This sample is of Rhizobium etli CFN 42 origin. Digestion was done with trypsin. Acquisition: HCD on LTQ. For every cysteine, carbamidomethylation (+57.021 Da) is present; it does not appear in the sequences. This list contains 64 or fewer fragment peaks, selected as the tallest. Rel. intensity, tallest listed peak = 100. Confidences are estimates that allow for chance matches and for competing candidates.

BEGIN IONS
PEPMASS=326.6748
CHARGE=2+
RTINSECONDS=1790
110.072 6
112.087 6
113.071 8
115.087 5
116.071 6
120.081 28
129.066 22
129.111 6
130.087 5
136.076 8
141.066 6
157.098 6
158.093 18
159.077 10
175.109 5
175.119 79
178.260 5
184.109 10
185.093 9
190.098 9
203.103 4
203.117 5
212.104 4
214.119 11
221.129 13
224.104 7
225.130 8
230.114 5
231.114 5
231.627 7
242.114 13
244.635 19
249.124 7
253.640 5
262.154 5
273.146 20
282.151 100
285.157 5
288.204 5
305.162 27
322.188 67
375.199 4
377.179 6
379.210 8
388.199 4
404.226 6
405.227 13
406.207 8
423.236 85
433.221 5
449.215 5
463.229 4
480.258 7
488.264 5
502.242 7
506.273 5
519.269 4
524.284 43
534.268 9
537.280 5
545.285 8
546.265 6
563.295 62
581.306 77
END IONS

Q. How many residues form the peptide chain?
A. The peptide has 7 residues.

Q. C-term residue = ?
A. P (proline).

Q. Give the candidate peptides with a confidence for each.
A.
1. AGTHIGP (confidence 95%)

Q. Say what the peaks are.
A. 282.151 y6-H2O++, 423.236 y4+, 581.306 y6+, 563.295 y6-H2O+, 524.284 y5+, 129.066 b2+, 405.227 y4-H2O+, 159.077 int(GT), 231.627 b5-H2O++, 480.258 b5+, 141.066 int(GT-H2O), 110.072 immonium H, 116.071 y1+, 506.273 y5-H2O+, 537.280 b6+, 253.640 y5-H2O++, 230.114 b3+, 519.269 b6-H2O+, 212.104 b3-H2O+

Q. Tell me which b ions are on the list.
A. b2, b3, b5 and b6.

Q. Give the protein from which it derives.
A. Probable aldehyde dehydrogenase protein (RHE_CH03161, Q2K5F9), residues 315 to 321.

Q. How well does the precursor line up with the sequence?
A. Error in ppm: +1.6 (calculated m/z 326.6743).